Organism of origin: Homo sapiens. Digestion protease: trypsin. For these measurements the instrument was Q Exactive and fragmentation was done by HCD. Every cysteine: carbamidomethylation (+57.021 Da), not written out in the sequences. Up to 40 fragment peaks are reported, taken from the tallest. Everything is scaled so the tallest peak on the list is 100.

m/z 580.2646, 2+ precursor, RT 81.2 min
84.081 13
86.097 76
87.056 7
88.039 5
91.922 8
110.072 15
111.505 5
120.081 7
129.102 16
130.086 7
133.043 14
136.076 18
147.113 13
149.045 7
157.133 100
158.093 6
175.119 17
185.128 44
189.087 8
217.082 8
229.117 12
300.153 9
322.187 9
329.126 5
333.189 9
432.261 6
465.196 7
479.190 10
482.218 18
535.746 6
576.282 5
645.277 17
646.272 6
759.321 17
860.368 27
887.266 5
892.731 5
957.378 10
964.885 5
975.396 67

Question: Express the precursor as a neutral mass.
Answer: It is 1158.515 Da, since (m/z − 1.00728) × 2 gives that value.

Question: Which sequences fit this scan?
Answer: ALDTNYCFR, almost certain

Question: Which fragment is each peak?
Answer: 86.097 immonium L/I, 87.056 immonium N, 88.039 immonium D, 120.081 immonium F, 133.043 immonium C(cam), 136.076 immonium Y, 157.133 a2, 158.093 y1-NH3, 175.119 y1, 185.128 b2, 189.087 int DT-CO, 217.082 int DT, 229.117 int LD, 300.153 b3, 322.187 y2, 465.196 y3-NH3, 479.190 y7-H2O²⁺, 482.218 y3, 645.277 y4, 759.321 y5, 860.368 y6, 957.378 y7-H2O, 975.396 y7

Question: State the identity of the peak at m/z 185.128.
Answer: m/z 185.128 is due to b2, that is, the first 2 residues (AL), charge 1+.

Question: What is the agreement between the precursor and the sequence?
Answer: By calculation the m/z is 580.2637, which means an error of +1.6 ppm.

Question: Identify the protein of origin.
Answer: Transforming growth factor beta-3 proprotein (TGFB3, P10600), residues 301 to 309.

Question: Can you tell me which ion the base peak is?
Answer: It is a2 at m/z 157.133: the first 2 residues (AL), charge 1+, minus CO.